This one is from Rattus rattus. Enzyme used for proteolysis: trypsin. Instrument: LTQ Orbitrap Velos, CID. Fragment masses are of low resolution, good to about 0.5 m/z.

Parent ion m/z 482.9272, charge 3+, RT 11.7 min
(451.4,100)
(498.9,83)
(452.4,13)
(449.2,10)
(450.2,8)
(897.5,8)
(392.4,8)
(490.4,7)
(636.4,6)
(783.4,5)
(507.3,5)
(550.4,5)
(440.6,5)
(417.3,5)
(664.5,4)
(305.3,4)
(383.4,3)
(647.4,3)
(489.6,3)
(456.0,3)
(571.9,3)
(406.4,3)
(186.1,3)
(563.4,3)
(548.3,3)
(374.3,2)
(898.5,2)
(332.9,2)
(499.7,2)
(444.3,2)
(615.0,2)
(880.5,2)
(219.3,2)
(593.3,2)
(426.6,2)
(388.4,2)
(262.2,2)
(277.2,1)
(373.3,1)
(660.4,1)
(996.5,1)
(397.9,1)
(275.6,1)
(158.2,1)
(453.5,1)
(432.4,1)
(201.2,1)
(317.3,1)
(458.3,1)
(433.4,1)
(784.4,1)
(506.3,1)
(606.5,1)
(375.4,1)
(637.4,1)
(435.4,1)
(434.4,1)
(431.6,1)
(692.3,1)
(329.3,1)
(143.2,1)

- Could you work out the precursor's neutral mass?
  It comes to 1445.760 Da, via (m/z − 1.00728) × 3.

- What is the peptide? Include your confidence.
  (+304.21)-SDEM(+15.99)NVK(+304.21) [99%]

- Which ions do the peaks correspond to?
  451.4 -> y1, 550.4 -> y2, 664.5 -> y3, 332.9 -> y3^2, 406.4 -> y4^2, 392.4 -> b1, 507.3 -> b2, 636.4 -> b3, 783.4 -> b4, 897.5 -> b5, 449.2 -> b5^2, 498.9 -> b6^2, 647.4 -> y3-NH3, 383.4 -> b4-H2O^2, 452.4 -> y1 13C, 637.4 -> b3 13C, 784.4 -> b4 13C, 898.5 -> b5 13C

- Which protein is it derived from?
  Myosin light polypeptide 6 (Myl6, Q64119, Rattus norvegicus), residues 57 to 63 (shared; other genes: 1).